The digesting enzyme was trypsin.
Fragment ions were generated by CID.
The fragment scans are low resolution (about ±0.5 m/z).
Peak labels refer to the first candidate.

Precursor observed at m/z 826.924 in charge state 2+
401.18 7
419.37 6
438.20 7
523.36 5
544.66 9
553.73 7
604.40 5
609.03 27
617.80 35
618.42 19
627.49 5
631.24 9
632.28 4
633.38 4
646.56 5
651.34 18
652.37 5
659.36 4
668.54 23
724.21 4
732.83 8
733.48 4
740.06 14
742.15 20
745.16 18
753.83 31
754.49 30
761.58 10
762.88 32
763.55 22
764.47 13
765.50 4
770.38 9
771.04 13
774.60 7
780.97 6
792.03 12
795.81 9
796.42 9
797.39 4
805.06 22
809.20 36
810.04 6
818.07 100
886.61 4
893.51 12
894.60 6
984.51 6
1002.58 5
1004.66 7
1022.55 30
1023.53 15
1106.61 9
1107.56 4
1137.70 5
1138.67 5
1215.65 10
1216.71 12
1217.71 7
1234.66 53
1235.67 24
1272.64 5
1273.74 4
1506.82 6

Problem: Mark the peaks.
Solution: 818.07: precursor-H2O^2 | 1234.66: y11 | 617.80: y11^2 | 753.83: b14^2 | 1022.55: y9 | 1235.67: y11 M+1 | 668.54: y12^2 | 742.15: y13^2 | 651.34: y6 | 1023.53: y9 M+1 | 764.47: y7 | 1216.71: y11-H2O | 893.51: y8 | 1215.65: b11 | 761.58: y14-H2O^2 | 631.24: b6 | 770.38: y14^2 | 732.83: y13-H2O^2 | 1217.71: y11-H2O M+1 | 401.18: b4-H2O | 1004.66: y9-H2O | 438.20: y4 | 419.37: b4 | 1506.82: b14 | 894.60: y8 M+1 | 984.51: b9-H2O | 1272.64: b12 | 1137.70: y10 | 1002.58: b9 | 652.37: y6 M+1 | 659.36: y12-H2O^2 | 765.50: y7 M+1 | 1273.74: b12 M+1 | 632.28: b6 M+1

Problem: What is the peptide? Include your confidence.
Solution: IGFTPDEEIGRGPHK (0.99)

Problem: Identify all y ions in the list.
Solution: y4, y6, y7, y8, y9, y10, y11, y12, y13 and y14.

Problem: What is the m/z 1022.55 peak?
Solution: mz=1022.55; ion=y9; description=the last 9 residues (EEIGRGPHK), charge 1+

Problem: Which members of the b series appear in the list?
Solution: b4, b6, b9, b11, b12 and b14.